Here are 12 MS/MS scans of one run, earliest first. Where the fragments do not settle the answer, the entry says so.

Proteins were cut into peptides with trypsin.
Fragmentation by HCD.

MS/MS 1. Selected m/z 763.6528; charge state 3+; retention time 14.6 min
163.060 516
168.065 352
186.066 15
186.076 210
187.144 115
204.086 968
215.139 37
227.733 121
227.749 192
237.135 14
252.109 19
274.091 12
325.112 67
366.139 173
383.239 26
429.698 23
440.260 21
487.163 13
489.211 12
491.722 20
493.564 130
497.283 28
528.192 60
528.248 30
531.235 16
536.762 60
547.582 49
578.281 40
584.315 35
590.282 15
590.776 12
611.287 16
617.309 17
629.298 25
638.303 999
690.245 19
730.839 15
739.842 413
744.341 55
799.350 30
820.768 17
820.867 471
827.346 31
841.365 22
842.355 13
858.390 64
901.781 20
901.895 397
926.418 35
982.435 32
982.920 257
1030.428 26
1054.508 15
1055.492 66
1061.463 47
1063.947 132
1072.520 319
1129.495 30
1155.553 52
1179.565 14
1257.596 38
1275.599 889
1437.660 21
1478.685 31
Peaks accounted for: 168.065 oxonium HexNAc-2H2O; 186.076 oxonium HexNAc-H2O; 187.144 a2; 204.086 oxonium HexNAc; 215.139 b2; 237.135 int(HV); 252.109 int(GGH); 366.139 oxonium HexHexNAc; 383.239 y3; 429.698 y8++; 440.260 y4; 489.211 b4; 493.564 Y2+++; 497.283 y5; 528.192 oxonium Hex2HexNAc; 536.762 Y0++; 547.582 Y3+++; 584.315 y6; 638.303 Y1++; 739.842 Y2++; 744.341 y7; 799.350 a8; 820.867 Y3++; 827.346 b8; 841.365 y8-NH3; 858.390 y8; 901.895 Y4++; 926.418 b9; 982.920 Y5++; 1072.520 Y0; 1275.599 Y1; 1478.685 Y2
Potential peptides:
* TLN[+1216.4229]C[+57.0215]SGGHVK 0.90

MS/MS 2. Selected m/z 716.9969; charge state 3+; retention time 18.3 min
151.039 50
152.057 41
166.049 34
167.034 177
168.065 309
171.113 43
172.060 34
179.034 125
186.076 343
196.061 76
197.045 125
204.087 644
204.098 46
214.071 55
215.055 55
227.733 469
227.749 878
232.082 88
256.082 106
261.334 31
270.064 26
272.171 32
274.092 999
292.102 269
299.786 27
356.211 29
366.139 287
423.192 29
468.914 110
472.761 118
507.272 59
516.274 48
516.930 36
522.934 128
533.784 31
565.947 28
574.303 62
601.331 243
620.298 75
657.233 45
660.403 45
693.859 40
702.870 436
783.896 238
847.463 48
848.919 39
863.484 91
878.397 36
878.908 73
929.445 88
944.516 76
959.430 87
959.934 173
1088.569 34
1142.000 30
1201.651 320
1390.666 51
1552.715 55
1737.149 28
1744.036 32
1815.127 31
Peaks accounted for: 168.065 oxonium HexNAc-2H2O; 171.113 b2; 186.076 oxonium HexNAc-H2O; 204.087 oxonium HexNAc; 272.171 y2; 274.092 oxonium NeuAc-H2O; 292.102 oxonium NeuAc; 366.139 oxonium HexHexNAc; 468.914 Y1+++; 472.761 y9++; 507.272 y10-H2O++; 516.274 y10++; 601.331 Y0++; 657.233 oxonium HexHexNAcNeuAc; 702.870 Y1++; 847.463 y8; 944.516 y9; 1088.569 y11; 1201.651 Y0
Potential peptides:
* LGSPSSATTKPR and O-linked sugar of composition HexNAc1Hex1NeuAc2 (+947.323 Da), position not fixed by the fragments 0.90

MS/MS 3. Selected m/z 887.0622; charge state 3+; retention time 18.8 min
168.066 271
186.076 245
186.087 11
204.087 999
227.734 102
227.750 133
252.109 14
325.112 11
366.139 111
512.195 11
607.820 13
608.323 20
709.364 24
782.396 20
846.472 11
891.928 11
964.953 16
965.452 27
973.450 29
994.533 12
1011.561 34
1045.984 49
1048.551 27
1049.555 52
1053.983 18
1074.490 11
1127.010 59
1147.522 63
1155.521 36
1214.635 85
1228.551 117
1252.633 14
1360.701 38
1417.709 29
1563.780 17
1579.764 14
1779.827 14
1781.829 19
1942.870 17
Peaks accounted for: nothing assigned
Potential peptides: unassigned

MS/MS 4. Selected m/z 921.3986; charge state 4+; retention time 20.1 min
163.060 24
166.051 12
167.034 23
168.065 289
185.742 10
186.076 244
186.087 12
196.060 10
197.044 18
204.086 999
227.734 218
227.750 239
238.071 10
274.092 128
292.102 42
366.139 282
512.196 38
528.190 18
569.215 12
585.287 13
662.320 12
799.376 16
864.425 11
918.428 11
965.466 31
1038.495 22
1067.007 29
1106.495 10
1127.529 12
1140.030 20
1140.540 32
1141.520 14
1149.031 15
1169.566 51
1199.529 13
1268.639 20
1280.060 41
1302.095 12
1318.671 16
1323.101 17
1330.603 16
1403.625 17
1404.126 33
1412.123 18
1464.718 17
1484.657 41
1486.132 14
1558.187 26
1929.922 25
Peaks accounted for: 168.065 oxonium HexNAc-2H2O; 186.076 oxonium HexNAc-H2O; 186.087 b2; 204.086 oxonium HexNAc; 366.139 oxonium HexHexNAc; 512.196 oxonium HexHexNAcFuc; 528.190 oxonium Hex2HexNAc; 585.287 y11++; 662.320 y6; 799.376 y7; 965.466 Y1++; 1038.495 Y1+Fuc++; 1067.007 Y2++; 1140.030 Y2+Fuc++; 1140.540 Y2+Fuc++ iso1; 1169.566 y11; 1268.639 y12; 1929.922 Y1
Potential peptides:
* NASSVVPSSVHSSANQR carrying about 1956 Da of N-glycan of unsettled composition 0.90

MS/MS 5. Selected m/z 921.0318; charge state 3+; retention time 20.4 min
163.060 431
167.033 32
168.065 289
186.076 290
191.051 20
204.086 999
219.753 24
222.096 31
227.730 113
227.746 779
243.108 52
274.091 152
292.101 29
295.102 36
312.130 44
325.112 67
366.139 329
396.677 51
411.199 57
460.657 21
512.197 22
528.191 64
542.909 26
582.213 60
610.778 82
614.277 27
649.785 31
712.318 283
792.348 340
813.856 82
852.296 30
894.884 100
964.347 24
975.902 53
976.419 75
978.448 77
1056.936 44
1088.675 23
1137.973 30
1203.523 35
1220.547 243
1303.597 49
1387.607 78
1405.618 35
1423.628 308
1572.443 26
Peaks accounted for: 168.065 oxonium HexNAc-2H2O; 186.076 oxonium HexNAc-H2O; 204.086 oxonium HexNAc; 243.108 b2; 312.130 b3-H2O; 366.139 oxonium HexHexNAc; 396.677 y6++; 411.199 b4-H2O; 528.191 oxonium Hex2HexNAc; 542.909 Y2+++; 582.213 y4; 610.778 Y0++; 712.318 Y1++; 792.348 y6; 813.856 Y2++; 894.884 Y3++; 975.902 Y4++; 978.448 y8; 1056.936 Y5++; 1220.547 Y0; 1423.628 Y1
Potential peptides:
* NQSVPLSC[+57.0215]C[+57.0215]R, glycosylated (about 1541 Da of glycan, composition uncertain) 0.90

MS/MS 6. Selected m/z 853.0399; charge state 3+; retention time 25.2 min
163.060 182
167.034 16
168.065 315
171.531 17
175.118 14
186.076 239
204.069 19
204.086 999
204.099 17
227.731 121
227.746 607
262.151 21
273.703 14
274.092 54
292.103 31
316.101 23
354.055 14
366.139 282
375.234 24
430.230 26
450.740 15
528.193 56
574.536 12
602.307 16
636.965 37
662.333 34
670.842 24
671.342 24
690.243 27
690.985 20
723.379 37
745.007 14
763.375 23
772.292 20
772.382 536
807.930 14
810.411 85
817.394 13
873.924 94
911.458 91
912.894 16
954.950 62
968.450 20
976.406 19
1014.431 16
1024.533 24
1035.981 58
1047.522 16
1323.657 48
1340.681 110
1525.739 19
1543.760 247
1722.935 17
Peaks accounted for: 168.065 oxonium HexNAc-2H2O; 175.118 y1; 186.076 oxonium HexNAc-H2O; 204.086 oxonium HexNAc; 262.151 y2; 366.139 oxonium HexHexNAc; 375.234 y3; 430.230 b4; 528.193 oxonium Hex2HexNAc; 636.965 Y3+++; 670.842 Y0++; 671.342 Y0++ iso1; 690.985 Y4+++; 723.379 y6; 745.007 Y5+++; 772.382 Y1++; 810.411 y7; 873.924 Y2++; 911.458 y8; 954.950 Y3++; 1024.533 y9; 1035.981 Y4++; 1340.681 Y0; 1543.760 Y1
Potential peptides:
* TTNLTSGQYLSR, glycosylated (about 1216 Da of glycan, composition uncertain) 0.90

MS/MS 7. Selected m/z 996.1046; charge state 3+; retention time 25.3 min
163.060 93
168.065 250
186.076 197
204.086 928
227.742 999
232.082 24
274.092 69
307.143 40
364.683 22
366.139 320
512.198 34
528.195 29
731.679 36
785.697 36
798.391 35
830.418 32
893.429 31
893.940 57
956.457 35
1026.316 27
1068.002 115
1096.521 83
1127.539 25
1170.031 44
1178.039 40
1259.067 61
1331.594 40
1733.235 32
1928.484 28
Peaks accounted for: 168.065 oxonium HexNAc-2H2O; 186.076 oxonium HexNAc-H2O; 204.086 oxonium HexNAc; 307.143 y2; 366.139 oxonium HexHexNAc; 512.198 oxonium HexHexNAcFuc; 528.195 oxonium Hex2HexNAc; 798.391 b7; 830.418 y7; 893.429 Y0++; 956.457 b9; 1068.002 Y1+Fuc++; 1096.521 Y2++
Potential peptides:
* LNQASFHSAPNVN[+1200.4280]VC[+57.0215]K 0.90

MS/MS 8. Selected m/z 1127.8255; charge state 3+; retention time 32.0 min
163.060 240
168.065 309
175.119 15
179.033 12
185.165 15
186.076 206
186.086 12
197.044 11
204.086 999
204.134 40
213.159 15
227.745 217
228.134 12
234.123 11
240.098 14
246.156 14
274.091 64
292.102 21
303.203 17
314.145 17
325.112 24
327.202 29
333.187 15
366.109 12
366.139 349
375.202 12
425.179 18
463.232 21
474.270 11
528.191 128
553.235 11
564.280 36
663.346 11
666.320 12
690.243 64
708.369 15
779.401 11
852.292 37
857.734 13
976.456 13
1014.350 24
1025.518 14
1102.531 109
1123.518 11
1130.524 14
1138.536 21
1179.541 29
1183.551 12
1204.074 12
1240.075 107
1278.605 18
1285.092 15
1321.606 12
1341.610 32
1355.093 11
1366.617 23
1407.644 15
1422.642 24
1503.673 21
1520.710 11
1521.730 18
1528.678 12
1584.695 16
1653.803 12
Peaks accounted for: 168.065 oxonium HexNAc-2H2O; 175.119 y1; 186.076 oxonium HexNAc-H2O; 186.086 int(QG); 204.086 oxonium HexNAc; 240.098 b2-H2O; 246.156 y2; 314.145 int(QQG); 333.187 y3; 366.139 oxonium HexHexNAc; 425.179 b4-H2O; 528.191 oxonium Hex2HexNAc; 553.235 b5-H2O; 666.320 b6-H2O; 779.401 b7-H2O; 976.456 y9; 1025.518 b9; 1102.531 Y1++; 1204.074 Y2++; 1285.092 Y3++
Potential peptides:
* EQQGQLLEVGWNNTASAR carrying about 1378 Da of N-glycan of unsettled composition, taking the precursor as the M+2 isotope peak 0.90

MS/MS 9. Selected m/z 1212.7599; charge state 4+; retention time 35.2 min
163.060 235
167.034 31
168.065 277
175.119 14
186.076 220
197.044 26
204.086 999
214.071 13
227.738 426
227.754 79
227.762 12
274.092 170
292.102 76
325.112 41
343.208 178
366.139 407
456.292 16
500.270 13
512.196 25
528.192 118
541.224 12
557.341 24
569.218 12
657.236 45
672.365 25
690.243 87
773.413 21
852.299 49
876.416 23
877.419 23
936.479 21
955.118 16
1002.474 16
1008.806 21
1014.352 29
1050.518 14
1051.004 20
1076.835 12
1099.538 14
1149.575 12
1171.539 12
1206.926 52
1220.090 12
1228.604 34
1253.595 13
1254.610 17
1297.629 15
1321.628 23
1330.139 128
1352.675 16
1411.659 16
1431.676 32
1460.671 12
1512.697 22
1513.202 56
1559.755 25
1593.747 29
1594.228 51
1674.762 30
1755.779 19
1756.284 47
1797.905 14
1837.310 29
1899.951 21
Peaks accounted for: 168.065 oxonium HexNAc-2H2O; 175.119 y1; 186.076 oxonium HexNAc-H2O; 204.086 oxonium HexNAc; 274.092 oxonium NeuAc-H2O; 292.102 oxonium NeuAc; 343.208 y3; 366.139 oxonium HexHexNAc; 456.292 y4; 512.196 oxonium HexHexNAcFuc; 528.192 oxonium Hex2HexNAc; 541.224 b6-NH3; 557.341 y5; 657.236 oxonium HexHexNAcNeuAc; 672.365 y6; 773.413 y7; 936.479 y8; 1050.518 y9; 1228.604 Y1++; 1330.139 Y2++
Potential peptides:
* ESGANVTGFQLVNYTDTIPAR and an N-glycan of composition HexNAc6Hex4Fuc1NeuAc2 (+2594.936 Da), position not fixed by the fragments 0.90

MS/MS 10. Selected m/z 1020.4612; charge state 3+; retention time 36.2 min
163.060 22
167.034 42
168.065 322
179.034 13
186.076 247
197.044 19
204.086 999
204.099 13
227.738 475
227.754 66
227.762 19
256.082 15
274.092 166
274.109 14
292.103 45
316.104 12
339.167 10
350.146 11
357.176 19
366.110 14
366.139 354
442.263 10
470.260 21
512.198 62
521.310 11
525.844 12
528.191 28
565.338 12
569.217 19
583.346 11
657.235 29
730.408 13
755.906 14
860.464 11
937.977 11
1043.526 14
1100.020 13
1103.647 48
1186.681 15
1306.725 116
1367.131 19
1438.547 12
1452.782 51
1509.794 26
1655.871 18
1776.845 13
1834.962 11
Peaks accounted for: 168.065 oxonium HexNAc-2H2O; 186.076 oxonium HexNAc-H2O; 204.086 oxonium HexNAc; 339.167 b3-H2O; 357.176 b3; 366.139 oxonium HexHexNAc; 442.263 a4; 470.260 b4; 512.198 oxonium HexHexNAcFuc; 521.310 y4; 528.191 oxonium Hex2HexNAc; 565.338 b5-H2O; 583.346 b5; 730.408 b6; 1103.647 Y0; 1306.725 Y1; 1452.782 Y1+Fuc; 1509.794 Y2; 1655.871 Y2+Fuc
Potential peptides:
* ELNILFLNK, glycosylated (about 1956 Da of glycan, composition uncertain) 0.90

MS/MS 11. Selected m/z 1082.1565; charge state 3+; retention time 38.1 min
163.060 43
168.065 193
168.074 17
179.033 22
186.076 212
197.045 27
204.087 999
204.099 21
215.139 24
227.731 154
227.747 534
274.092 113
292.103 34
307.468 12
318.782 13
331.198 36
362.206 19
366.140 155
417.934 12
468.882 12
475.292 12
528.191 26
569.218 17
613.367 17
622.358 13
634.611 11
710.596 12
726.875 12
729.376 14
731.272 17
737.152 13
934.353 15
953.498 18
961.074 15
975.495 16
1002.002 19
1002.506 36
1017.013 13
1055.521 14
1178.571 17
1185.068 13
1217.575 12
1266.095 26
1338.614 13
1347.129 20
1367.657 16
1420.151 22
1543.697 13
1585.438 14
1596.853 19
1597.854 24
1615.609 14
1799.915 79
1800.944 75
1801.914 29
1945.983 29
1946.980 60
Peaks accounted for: 168.065 oxonium HexNAc-2H2O; 186.076 oxonium HexNAc-H2O; 204.087 oxonium HexNAc; 215.139 b2; 331.198 y3; 362.206 b3; 366.140 oxonium HexHexNAc; 475.292 b4; 528.191 oxonium Hex2HexNAc; 622.358 b5; 975.495 y9; 1002.002 Y2++; 1002.506 Y2++ iso1; 1596.853 Y0; 1597.854 Y0 iso1; 1799.915 Y1; 1945.983 Y1+Fuc; 1946.980 Y1+Fuc iso1
Potential peptides:
* TLFLFPNQTGFPSK with an N-glycan of about 1648 Da, composition not settled 0.90

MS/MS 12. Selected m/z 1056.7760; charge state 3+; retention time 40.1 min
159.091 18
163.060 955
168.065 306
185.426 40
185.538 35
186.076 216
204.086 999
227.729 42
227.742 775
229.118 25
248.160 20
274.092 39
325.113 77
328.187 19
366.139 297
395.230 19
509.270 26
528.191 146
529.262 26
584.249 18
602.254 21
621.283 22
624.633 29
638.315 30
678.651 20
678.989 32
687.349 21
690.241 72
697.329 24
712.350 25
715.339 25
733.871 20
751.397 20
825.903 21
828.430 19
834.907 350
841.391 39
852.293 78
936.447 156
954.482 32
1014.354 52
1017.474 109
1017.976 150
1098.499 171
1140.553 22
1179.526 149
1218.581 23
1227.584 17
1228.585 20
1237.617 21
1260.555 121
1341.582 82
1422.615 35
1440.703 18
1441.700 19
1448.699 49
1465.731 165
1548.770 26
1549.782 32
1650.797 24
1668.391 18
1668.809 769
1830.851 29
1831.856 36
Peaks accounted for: 159.091 Imm-W; 168.065 oxonium HexNAc-2H2O; 186.076 oxonium HexNAc-H2O; 204.086 oxonium HexNAc; 229.118 b2; 248.160 y2; 328.187 b3; 366.139 oxonium HexHexNAc; 395.230 y3; 509.270 y4; 528.191 oxonium Hex2HexNAc; 529.262 b5; 621.283 y5-NH3; 624.633 Y2+++; 638.315 y5; 678.651 Y3+++; 678.989 Y3+++ iso1; 687.349 a6; 697.329 b6-H2O; 715.339 b6; 751.397 y6; 828.430 b7; 834.907 Y1++; 936.447 Y2++; 1017.474 Y3++; 1017.976 Y3++ iso1; 1098.499 Y4++; 1179.526 Y5++; 1218.581 b10; 1237.617 y10; 1465.731 Y0; 1668.809 Y1
Potential peptides:
* IDVNSWIEN[+1702.5813]FTK 0.90